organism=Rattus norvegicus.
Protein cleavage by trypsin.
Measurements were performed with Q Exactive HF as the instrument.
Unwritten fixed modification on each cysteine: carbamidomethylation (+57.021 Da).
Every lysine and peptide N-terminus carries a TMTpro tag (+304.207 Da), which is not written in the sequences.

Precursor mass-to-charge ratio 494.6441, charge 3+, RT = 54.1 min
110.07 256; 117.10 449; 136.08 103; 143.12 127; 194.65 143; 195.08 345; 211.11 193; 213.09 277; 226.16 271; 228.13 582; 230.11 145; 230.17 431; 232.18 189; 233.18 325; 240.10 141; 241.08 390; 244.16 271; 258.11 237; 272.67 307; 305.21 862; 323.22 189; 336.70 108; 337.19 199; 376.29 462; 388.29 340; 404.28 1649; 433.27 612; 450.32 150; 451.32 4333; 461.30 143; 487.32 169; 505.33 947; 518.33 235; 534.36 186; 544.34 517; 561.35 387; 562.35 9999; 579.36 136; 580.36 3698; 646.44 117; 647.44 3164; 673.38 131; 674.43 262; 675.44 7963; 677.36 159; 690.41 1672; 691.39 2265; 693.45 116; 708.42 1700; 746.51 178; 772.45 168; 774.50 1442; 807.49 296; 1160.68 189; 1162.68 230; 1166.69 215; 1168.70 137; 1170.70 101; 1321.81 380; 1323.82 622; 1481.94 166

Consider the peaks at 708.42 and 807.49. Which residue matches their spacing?
It works out to 99.07, which fits valine (V) (residue mass 99.07).

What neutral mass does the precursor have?
It is 1480.910 Da, since (m/z − 1.00728) × 3 gives that value.

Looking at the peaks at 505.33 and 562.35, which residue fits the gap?
Observed difference: 57.02. Matching residue: glycine (G). Residue mass: 57.02.

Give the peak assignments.
451.32 y1 +K
226.16 y1++
580.36 y2 +E
708.42 y3 +Q
807.49 y4 +V
404.28 b1 +V
505.33 b2 +T
562.35 b3 +G
675.44 b4 +I
774.50 b5 +V
690.41 y3-H2O
691.39 y3-NH3
487.32 b2-H2O
544.34 b3-H2O
376.29 a1
534.36 a3
647.44 a4
746.51 a5
228.13 VQ internal
230.11 QE-CO internal
240.10 QE-H2O internal
258.11 QE internal
305.21 tag ion

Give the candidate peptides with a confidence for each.
VTGIVQEK [99%]

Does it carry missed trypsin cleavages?
No missed cleavages.

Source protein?
E3 ubiquitin-protein ligase RNF123 (Rnf123, D3ZXK7), residues 26 to 33; it is shared, with other genes numbering 3.

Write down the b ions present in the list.
b1, b2, b3, b4 and b5.

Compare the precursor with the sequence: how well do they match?
Theory gives m/z 494.6443; the error is then -0.4 ppm.